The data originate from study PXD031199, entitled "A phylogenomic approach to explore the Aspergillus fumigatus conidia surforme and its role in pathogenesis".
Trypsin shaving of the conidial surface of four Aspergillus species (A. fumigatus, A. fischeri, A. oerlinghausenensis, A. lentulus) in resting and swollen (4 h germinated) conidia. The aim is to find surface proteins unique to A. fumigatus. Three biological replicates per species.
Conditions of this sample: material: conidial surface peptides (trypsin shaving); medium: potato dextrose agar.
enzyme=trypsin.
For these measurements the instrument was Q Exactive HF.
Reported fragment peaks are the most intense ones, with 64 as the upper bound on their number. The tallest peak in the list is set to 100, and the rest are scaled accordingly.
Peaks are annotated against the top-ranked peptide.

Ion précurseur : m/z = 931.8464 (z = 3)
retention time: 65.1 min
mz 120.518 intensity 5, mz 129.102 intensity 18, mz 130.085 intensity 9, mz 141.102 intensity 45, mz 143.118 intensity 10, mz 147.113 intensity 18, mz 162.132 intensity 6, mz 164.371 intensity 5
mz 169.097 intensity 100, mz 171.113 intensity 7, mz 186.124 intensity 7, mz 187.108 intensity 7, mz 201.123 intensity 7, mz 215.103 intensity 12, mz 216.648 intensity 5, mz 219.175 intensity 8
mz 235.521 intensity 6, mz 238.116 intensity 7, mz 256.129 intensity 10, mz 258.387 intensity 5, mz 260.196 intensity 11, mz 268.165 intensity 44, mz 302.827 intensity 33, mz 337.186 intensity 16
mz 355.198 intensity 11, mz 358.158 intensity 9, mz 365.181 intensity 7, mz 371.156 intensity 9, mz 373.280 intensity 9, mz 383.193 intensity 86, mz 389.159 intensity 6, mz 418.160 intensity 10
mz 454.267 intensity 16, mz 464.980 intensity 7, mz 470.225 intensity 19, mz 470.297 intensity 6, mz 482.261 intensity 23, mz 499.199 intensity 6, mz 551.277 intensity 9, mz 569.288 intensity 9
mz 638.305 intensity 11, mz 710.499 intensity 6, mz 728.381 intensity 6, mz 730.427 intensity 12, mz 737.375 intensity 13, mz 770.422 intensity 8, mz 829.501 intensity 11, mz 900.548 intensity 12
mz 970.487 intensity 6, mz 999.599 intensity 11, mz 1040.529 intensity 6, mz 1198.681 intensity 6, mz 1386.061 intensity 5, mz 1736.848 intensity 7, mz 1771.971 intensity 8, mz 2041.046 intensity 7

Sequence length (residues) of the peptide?
A total of 28 residues.

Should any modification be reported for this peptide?
No modifications to list.

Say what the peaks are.
| m/z | ion |
|---|---|
| 129.102 | y1-H2O |
| 130.085 | y1-NH3 |
| 141.102 | a2 |
| 143.118 | internal AV-CO |
| 147.113 | y1 |
| 169.097 | b2 |
| 171.113 | internal AV |
| 186.124 | internal GK |
| 187.108 | internal VS |
| 215.103 | internal VD |
| 260.196 | y2 |
| 268.165 | b3 |
| 355.198 | a4 |
| 358.158 | internal LED |
| 365.181 | b4-H2O |
| 373.280 | y3 |
| 383.193 | b4 |
| 454.267 | a5 |
| 470.297 | y4-H2O |
| 482.261 | b5 |
| 551.277 | b6-H2O |
| 569.288 | b6 |
| 638.305 | b7-H2O |
| 730.427 | y6 |
| 737.375 | b8-H2O |
| 829.501 | y7 |
| 900.548 | y8 |
| 999.599 | y9 |
| 1771.971 | y17 |

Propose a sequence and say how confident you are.
PAVDVSSVPAVSGKETAQAVAVLEDLIK, high

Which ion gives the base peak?
Ion b2 is the peak at m/z 169.097: the first 2 residues (PA), charge 1+.

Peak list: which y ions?
y1, y2, y3, y6, y7, y8, y9 and y17.

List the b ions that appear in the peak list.
b2, b3, b4, b5 and b6.

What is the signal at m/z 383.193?
Ion: b4. m/z: 383.193. Corresponds to the first 4 residues (PAVD), charge 1+.